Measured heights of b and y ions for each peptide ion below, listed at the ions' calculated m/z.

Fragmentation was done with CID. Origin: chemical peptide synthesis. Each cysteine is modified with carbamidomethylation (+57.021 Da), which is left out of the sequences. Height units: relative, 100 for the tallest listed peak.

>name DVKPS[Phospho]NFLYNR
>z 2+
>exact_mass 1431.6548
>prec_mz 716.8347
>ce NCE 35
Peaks
• 659.321[100] = y10^2
• 1090.472[91] = y8
• 993.419[44] = y7
• 609.787[32] = y9^2
• 452.225[21] = y3
• 565.309[18] = y4
• 545.740[13] = y8^2
• 826.421[11] = y6
• 343.198[8] = b3
• 356.692[6] = y5^2
• 497.213[6] = y7^2
• 215.103[4] = b2
• 289.162[4] = y2
• 1144.507[4] = b9
• 440.250[3] = b4
• 629.779[3] = b10^2
• 868.360[3] = b7
• 981.444[3] = b8
• 491.226[2] = b8^2
• 607.249[2] = b5
• 712.378[2] = y5
• 1258.550[2] = b10
• 413.714[1] = y6^2
• 434.684[1] = b7^2
• 1218.567[1] = y9

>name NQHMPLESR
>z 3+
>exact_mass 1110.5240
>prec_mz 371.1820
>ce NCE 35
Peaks
• 391.194[100] = y3
• 504.278[58] = y4
• 361.176[55] = b6^2
• 301.169[42] = y5^2
• 435.219[34] = y7^2
• 499.248[34] = y8^2
• 262.151[29] = y2
• 601.330[21] = y5
• 511.208[18] = b4
• 304.634[16] = b5^2
• 380.168[16] = b3
• 425.697[11] = b7^2
• 256.108[8] = b4^2
• 175.119[5] = y1
• 243.109[5] = b2
• 608.261[3] = b5

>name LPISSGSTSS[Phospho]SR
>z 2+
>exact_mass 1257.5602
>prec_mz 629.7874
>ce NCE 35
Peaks
• 573.245[100] = y11^2
• 524.719[32] = y10^2
• 935.347[28] = y9
• 411.260[26] = b4
• 761.283[22] = y7
• 262.151[20] = y2
• 848.315[19] = y8
• 516.181[18] = y4
• 324.228[15] = b3
• 211.144[13] = b2
• 498.292[12] = b5
• 555.314[9] = b6
• 1048.431[9] = y10
• 743.393[8] = b8
• 1084.456[8] = b11
• 429.149[6] = y3
• 617.229[5] = y5
• 704.261[5] = y6
• 830.425[5] = b9
• 468.177[3] = y9^2
• 381.145[2] = y7^2
• 424.661[2] = y8^2
• 642.346[2] = b7
• 997.424[2] = b10

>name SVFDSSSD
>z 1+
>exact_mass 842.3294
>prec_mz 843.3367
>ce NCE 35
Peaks
• 657.236[100] = y6
• 536.235[47] = b5
• 623.267[43] = b6
• 710.299[34] = b7
• 449.203[19] = b4
• 510.168[19] = y5
• 395.141[7] = y4
• 308.109[4] = y3
• 334.176[3] = b3

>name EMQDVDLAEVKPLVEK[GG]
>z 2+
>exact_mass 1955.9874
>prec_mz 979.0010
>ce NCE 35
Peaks
• 827.499[100] = y6
• 699.404[75] = y5
• 1055.609[56] = y8
• 926.567[55] = y7
• 1126.647[55] = y9
• 1354.758[42] = y11
• 1130.503[38] = b10
• 1355.651[30] = b12
• 1239.731[25] = y10
• 1031.435[24] = b9
• 902.392[21] = b8
• 1568.853[20] = y13
• 1567.804[16] = b14
• 1696.846[16] = b15
• 831.355[15] = b7
• 390.198[13] = y2
• 489.267[11] = y3
• 718.271[10] = b6
• 848.927[10] = b15^2
• 603.244[9] = b5
• 784.930[6] = y13^2
• 1453.826[6] = y12
• 1258.598[5] = b11
• 1468.735[5] = b13
• 504.176[4] = b4
• 602.351[3] = y4
• 727.417[3] = y12^2
• 914.480[3] = y15^2
• 389.149[2] = b3
• 528.308[2] = y8^2
• 620.369[1] = y10^2

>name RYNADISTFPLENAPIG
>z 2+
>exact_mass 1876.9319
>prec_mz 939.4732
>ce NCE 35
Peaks
• 1068.511[100] = b9
• 810.436[79] = y8
• 921.442[58] = b8
• 1592.770[41] = b14
• 733.363[28] = b6
• 796.889[26] = b14^2
• 901.957[26] = b16^2
• 957.504[18] = y9
• 1145.584[17] = y11
• 845.415[14] = b15^2
• 820.395[11] = b7
• 286.176[9] = y3
• 620.279[9] = b5
• 1407.690[9] = b12
• 1278.648[7] = b11
• 1258.668[6] = y12
• 1058.552[5] = y10
• 1521.733[5] = b13
• 761.370[3] = b13^2
• 357.213[2] = y4
• 505.252[2] = b4
• 600.299[2] = y6
• 713.383[2] = y7
• 1165.564[2] = b10
• 1373.695[1] = y13

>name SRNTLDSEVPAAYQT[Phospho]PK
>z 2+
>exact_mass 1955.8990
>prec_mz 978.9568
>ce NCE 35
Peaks
• 687.342[100] = b6
• 1002.485[86] = b9
• 955.428[84] = y8
• 903.417[61] = b8
• 1270.572[57] = y11
• 749.845[36] = y13^2
• 1532.734[21] = b14
• 857.390[20] = y15^2
• 716.302[18] = y5
• 1241.612[17] = b12
• 787.339[13] = y6
• 1404.675[12] = b13
• 1713.773[11] = y15
• 774.374[10] = b7
• 1170.575[10] = b11
• 592.273[9] = y10^2
• 935.441[9] = y16^2
• 1054.497[9] = y9
• 858.376[7] = y7
• 693.303[5] = y12^2
• 459.231[4] = b4
• 553.238[4] = y4
• 425.180[3] = y3
• 478.218[3] = y8^2
• 572.315[3] = b5
• 1099.538[3] = b10
• 1385.599[3] = y12
• 452.212[2] = b8^2
• 501.746[2] = b9^2
• 585.791[2] = b11^2
• 621.310[2] = b12^2
• 635.789[2] = y11^2
• 766.871[2] = b14^2
• 800.369[2] = y14^2
• 905.904[2] = b16^2
• 1599.730[2] = y14
• 358.183[1] = b3
• 1183.539[1] = y10